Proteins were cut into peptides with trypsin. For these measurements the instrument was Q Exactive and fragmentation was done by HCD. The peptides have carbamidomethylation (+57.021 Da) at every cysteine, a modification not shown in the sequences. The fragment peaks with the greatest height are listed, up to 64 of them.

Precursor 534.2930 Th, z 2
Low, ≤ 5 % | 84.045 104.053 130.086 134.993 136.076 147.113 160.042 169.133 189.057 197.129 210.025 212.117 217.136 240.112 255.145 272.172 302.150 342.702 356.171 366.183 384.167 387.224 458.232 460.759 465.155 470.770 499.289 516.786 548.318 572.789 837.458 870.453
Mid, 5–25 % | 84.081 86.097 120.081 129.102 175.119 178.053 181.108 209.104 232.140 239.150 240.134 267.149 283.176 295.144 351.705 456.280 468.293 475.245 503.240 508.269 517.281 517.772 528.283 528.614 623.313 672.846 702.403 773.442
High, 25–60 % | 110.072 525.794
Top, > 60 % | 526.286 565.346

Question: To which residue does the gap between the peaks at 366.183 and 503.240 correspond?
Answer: With a residue mass of 137.059, histidine (H) matches the gap of 137.057.

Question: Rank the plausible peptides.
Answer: FFAHPPVPR
P(correct): 0.99

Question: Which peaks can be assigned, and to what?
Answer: 110.072 = immonium H | 120.081 = immonium F | 175.119 = y1 | 255.145 = y2-NH3 | 267.149 = a2 | 272.172 = y2 | 283.176 = y5^2 | 295.144 = b2 | 351.705 = y6^2 | 356.171 = int. FAH | 366.183 = b3 | 387.224 = y7^2 | 460.759 = y8^2 | 468.293 = y4 | 475.245 = a4 | 503.240 = b4 | 548.318 = y5-NH3 | 565.346 = y5 | 702.403 = y6 | 773.442 = y7

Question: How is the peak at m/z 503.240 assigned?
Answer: The ion at m/z 503.240 is b4, corresponding to the first 4 residues (FFAH), charge 1+.

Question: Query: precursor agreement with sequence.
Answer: The calculated m/z is 534.2929, so the error is +0.2 ppm.